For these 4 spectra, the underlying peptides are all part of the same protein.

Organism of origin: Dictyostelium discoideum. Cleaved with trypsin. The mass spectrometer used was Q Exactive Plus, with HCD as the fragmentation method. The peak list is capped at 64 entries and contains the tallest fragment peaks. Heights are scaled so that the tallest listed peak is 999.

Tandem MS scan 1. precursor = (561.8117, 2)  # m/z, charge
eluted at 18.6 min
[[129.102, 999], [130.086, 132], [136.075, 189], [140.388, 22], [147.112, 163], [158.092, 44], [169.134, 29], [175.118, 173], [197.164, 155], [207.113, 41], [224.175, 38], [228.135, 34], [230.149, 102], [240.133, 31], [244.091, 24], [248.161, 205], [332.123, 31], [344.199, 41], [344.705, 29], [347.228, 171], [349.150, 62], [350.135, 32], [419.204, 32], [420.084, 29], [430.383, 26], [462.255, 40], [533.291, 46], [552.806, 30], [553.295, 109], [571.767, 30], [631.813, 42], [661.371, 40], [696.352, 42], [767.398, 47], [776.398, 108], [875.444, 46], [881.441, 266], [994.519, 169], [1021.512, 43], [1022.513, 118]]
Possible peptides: {"KINAYADVTK": "99%"}
Explained peaks: y1-18 129.10 | y1-17 130.09 | imm. Y 136.08 | y1 147.11 | b2-18 224.18 | int. IN 228.14 | y2-18 230.15 | y2 248.16 | y3 347.23 | int. NAY 349.15 | int. YAD 350.14 | y4 462.26 | y5 533.29 | parent-18^2 552.81 | parent-17^2 553.30 | b6 661.37 | y6 696.35 | y7 767.40 | b7 776.40 | y8 881.44 | y9 994.52

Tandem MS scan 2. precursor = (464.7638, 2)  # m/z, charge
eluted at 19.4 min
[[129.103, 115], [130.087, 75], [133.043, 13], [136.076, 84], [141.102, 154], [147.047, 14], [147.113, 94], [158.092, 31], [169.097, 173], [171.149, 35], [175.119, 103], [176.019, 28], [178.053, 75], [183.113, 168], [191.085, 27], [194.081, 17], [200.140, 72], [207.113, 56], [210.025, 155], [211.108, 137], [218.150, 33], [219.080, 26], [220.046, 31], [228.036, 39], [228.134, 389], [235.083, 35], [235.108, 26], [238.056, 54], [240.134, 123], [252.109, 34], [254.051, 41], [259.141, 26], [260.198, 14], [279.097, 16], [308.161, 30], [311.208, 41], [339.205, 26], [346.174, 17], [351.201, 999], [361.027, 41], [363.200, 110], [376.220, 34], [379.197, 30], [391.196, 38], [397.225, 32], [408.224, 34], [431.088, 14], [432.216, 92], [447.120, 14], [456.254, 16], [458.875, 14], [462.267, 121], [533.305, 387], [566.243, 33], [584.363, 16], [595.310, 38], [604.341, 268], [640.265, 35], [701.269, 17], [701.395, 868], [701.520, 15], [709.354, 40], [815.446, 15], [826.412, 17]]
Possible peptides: {"LNPAAVSTR": "99%"}
Explained peaks: int. PA-28 141.10 | y1-17 158.09 | int. PA 169.10 | y1 175.12 | a2 200.14 | b2-17 211.11 | b2 228.13 | int. PAA 240.13 | y2-17 259.14 | b3-17 308.16 | int. PAAV 339.21 | y3-17 346.17 | y7^2 351.20 | y3 363.20 | b4-17 379.20 | y8^2 408.22 | parent-17^2 456.25 | y4 462.27 | y5 533.31 | y6 604.34 | y7 701.40

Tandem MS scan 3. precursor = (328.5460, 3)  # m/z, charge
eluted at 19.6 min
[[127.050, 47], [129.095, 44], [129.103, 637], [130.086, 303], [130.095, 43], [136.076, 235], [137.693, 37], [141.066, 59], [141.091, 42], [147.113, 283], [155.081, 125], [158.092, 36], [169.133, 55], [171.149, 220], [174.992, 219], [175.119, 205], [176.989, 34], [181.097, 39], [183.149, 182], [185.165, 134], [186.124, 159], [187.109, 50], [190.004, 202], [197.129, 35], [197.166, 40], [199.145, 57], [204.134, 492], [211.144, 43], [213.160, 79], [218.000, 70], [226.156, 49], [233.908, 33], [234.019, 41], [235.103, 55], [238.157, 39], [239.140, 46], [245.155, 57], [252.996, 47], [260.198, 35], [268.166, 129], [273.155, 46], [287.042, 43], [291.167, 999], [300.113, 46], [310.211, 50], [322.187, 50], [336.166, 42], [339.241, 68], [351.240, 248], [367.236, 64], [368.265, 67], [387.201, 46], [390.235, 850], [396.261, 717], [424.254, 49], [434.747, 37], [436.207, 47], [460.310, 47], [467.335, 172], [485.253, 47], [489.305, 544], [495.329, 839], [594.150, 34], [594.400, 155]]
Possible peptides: {"KGPLVVVSGK": "99%"}
Explained peaks: y1-18 129.10 | y1-17 130.09 | y1 147.11 | int. GP 155.08 | int. VV-28 171.15 | int. PL-28 183.15 | int. LV-28 185.17 | b2 186.12 | y2-17 187.11 | int. VV 199.15 | y2 204.13 | int. PL 211.14 | int. LV 213.16 | y5^2 245.16 | int. GPL 268.17 | y3-18 273.16 | y3 291.17 | int. PLV 310.21 | int. GPLV 367.24 | a4 368.27 | y4 390.24 | b4 396.26 | a5 467.34 | y5 489.31 | b5 495.33 | b6 594.40

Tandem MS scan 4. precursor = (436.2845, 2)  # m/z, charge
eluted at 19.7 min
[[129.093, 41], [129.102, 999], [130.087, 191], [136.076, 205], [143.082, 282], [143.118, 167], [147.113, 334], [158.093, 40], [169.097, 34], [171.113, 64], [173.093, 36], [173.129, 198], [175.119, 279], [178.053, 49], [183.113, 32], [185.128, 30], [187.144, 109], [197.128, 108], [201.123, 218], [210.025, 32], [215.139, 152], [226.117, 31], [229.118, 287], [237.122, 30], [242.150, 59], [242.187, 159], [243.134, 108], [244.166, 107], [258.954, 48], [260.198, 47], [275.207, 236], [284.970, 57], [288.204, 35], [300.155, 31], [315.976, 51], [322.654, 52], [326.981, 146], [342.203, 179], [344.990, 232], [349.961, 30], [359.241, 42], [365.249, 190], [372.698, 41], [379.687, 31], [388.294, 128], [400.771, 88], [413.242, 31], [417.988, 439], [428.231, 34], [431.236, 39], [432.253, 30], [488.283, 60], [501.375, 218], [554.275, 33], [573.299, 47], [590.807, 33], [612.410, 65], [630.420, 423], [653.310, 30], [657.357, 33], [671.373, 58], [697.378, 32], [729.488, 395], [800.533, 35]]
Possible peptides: {"AAVELLKK": "99%"}
Explained peaks: y1-18 129.10 | y1-17 130.09 | b2 143.08 | y1 147.11 | b3 242.15 | y2 275.21 | int. AVE 300.16 | int. VEL 342.20 | y6^2 365.25 | y3 388.29 | y7^2 400.77 | int. AVEL 413.24 | y4 501.38 | y5-18 612.41 | y5 630.42 | y6 729.49 | y7 800.53

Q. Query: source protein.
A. Large ribosomal subunit protein uL4 (rpl4, Q54Z69).

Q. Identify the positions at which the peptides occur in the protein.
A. AAVELLKK (165-172), KINAYADVTK (172-181), KGPLVVVSGK (204-213), LNPAAVSTR (330-338).

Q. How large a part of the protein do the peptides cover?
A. 36/369 residues (10%).